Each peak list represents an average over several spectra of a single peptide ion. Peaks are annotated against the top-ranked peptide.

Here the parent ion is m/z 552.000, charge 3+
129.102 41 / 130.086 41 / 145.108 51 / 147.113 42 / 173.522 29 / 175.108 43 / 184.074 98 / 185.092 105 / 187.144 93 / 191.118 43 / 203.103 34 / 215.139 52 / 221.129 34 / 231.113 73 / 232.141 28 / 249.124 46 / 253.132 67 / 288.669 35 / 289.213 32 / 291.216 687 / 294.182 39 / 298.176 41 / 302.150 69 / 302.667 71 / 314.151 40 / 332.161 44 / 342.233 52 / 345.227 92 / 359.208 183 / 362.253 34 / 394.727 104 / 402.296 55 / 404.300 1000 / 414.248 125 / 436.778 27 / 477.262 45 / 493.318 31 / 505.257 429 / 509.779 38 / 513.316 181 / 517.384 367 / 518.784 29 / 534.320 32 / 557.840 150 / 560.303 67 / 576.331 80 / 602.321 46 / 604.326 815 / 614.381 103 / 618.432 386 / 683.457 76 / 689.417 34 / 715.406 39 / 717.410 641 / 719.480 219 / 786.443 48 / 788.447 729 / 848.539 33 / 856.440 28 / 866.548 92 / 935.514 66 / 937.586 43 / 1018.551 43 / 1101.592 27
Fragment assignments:
mz,ion
145.108,tag ion
175.108,TT-CO internal
185.092,TT-H2O internal
187.144,TL-CO internal
203.103,TT internal
215.139,TL internal
221.129,FT-CO internal
231.113,FT-H2O internal
232.141,b1
249.124,FT internal
291.216,y1
345.227,b2
404.300,y2
477.262,a3
505.257,b3
517.384,y3
576.331,a4
604.326,b4
618.432,y4
689.417,a5
717.410,b5
719.480,y5
788.447,b6
848.539,y6-H2O
866.548,y6
935.514,b7
937.586,y7
1018.551,b8-H2O
Proposed sequence: [iTRAQ4plex]-SIC[Carbamidomethyl]VLAFTTLLK[iTRAQ4plex]
Confidence: 99%
Also possible: none
Monoisotopic mass: 1652.9779 Da
Intensity explained: 74%
Bond coverage: 11 of 11

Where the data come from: The sample was sourced from Plasmodium falciparum. Spectra were acquired by HCD fragmentation.